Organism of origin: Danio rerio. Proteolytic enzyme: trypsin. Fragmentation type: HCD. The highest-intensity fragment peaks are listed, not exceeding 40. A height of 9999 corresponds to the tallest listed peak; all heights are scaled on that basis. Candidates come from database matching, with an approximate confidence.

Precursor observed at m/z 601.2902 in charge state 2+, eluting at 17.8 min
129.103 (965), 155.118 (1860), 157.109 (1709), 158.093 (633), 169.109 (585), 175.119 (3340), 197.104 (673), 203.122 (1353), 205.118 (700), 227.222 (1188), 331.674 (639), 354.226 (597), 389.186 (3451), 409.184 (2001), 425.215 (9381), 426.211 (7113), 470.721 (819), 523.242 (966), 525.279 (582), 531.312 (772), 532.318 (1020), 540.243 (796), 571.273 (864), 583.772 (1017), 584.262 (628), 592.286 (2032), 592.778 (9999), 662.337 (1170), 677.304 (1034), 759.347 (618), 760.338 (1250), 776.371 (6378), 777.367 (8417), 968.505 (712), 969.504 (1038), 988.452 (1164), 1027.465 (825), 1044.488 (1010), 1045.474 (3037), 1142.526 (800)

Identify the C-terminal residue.
R, that is, arginine.

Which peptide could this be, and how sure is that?
RGPDVHDYSR
Conf.: secure

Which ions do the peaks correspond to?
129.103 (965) n/a, 155.118 (1860) n/a, 157.109 (1709) y1-H2O, 158.093 (633) y1-NH3, 169.109 (585) n/a, 175.119 (3340) y1, 197.104 (673) b2-NH3, 203.122 (1353) n/a, 205.118 (700) n/a, 227.222 (1188) n/a, 331.674 (639) b6++, 354.226 (597) n/a, 389.186 (3451) b7++, 409.184 (2001) b4-NH3, 425.215 (9381) y3, 426.211 (7113) b4, 470.721 (819) b8++, 523.242 (966) y9++, 525.279 (582) b5, 531.312 (772) n/a, 532.318 (1020) n/a, 540.243 (796) y4, 571.273 (864) n/a, 583.772 (1017) n/a, 584.262 (628) n/a, 592.286 (2032) precursor-H2O++, 592.778 (9999) precursor-NH3++, 662.337 (1170) b6, 677.304 (1034) y5, 759.347 (618) n/a, 760.338 (1250) b7-NH3, 776.371 (6378) y6, 777.367 (8417) b7, 968.505 (712) n/a, 969.504 (1038) n/a, 988.452 (1164) y8, 1027.465 (825) b9, 1044.488 (1010) n/a, 1045.474 (3037) y9, 1142.526 (800) n/a

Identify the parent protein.
Keratin, type I cytoskeletal 18 (krt18, Q7ZTS4), residues 123 to 132 (other genes whose proteins hold it: 1).

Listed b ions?
b4, b5, b6, b7, b8 and b9.

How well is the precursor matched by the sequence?
Against the calculated m/z of 601.2891, the error is +1.9 ppm.

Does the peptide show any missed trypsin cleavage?
Yes, 1; the enzyme did not cut after R1.